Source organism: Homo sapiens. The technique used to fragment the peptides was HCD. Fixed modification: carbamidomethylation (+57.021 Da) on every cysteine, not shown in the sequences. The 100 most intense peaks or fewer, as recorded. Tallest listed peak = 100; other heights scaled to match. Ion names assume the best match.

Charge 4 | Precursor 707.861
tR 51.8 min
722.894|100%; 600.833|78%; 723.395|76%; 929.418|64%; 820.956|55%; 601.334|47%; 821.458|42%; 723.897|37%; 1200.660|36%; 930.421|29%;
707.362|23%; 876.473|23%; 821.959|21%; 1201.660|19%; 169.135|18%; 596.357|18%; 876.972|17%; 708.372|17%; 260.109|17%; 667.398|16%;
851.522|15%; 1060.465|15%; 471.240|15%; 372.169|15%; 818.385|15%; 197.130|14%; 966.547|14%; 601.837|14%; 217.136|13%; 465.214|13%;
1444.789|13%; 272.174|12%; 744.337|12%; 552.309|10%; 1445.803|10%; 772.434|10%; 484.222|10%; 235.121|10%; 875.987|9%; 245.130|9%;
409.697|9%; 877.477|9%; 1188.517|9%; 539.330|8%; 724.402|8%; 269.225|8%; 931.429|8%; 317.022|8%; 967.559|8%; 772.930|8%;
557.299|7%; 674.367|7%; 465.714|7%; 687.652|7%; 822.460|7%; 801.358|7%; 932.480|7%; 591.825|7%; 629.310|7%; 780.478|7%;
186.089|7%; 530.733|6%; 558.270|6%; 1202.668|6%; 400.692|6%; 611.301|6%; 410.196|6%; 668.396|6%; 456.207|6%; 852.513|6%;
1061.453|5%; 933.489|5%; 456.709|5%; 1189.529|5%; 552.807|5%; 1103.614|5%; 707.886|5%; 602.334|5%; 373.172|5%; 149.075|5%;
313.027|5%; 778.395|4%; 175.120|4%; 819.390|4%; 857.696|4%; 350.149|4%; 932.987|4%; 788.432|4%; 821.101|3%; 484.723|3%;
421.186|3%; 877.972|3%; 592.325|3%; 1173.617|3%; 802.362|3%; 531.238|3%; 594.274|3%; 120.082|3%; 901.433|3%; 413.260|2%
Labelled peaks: y1 175.120; y2 272.174; y5 539.330; y6 596.357; y7 667.398; y8 780.478; y9 851.522; y10 966.547; y11 1103.614; y11²⁺ 552.309; y12 1200.660; y12²⁺ 600.833; y13²⁺ 674.367; y14 1444.789; y14²⁺ 722.894; y15²⁺ 772.434; y16²⁺ 820.956; b3 372.169; b4 471.240; b5 558.270; b6 629.310; b7 744.337; b8 801.358; b9 929.418; b9²⁺ 465.214; b10 1060.465; b10²⁺ 530.733; b11 1188.517; y12-H2O²⁺ 591.825; y17-H2O²⁺ 875.987; y17-NH3²⁺ 876.473; b6-H2O 611.301; b9-H2O²⁺ 456.207; internal PV-CO 169.135; internal GQ 186.089; internal PV 197.130; internal PF-CO 217.136; internal PH 235.121; internal PF 245.130; internal QM 260.109; internal PHD 350.149; internal PHDA 421.186; internal PFPHD 594.274; imm F 120.082; b3 M+1 373.172; b9-H2O²⁺ M+1 456.709; b9²⁺ M+1 465.714; b10²⁺ M+1 531.238; y11²⁺ M+1 552.807; y12-H2O²⁺ M+1 592.325; y12²⁺ M+1 601.334; y12²⁺ M+2 601.837; y12²⁺ M+3 602.334; y7 M+1 668.396; y14²⁺ M+1 723.395; y14²⁺ M+2 723.897; y14²⁺ M+3 724.402; y15²⁺ M+1 772.930; b8 M+1 802.362; y16²⁺ M+1 821.458; y16²⁺ M+2 821.959; y16²⁺ M+3 822.460; y17-NH3²⁺ M+1 876.972; y17-NH3²⁺ M+2 877.477; y17-NH3²⁺ M+3 877.972; b9 M+1 930.421; b9 M+2 931.429; b11 M+1 1189.529; y12 M+1 1201.660; y12 M+2 1202.668; y14 M+1 1445.803
Sequences that fit:
  SFHVSADGQMQPVPFPHDALAGPGIPR	99%
Mods: none; Formula: C127H190N36O36S; Calculated mass: 2827.3864 Da; Explained intensity: 85%; Protein: Transducin-like enhancer protein 3 (TLE3, Q04726); Location: 449-475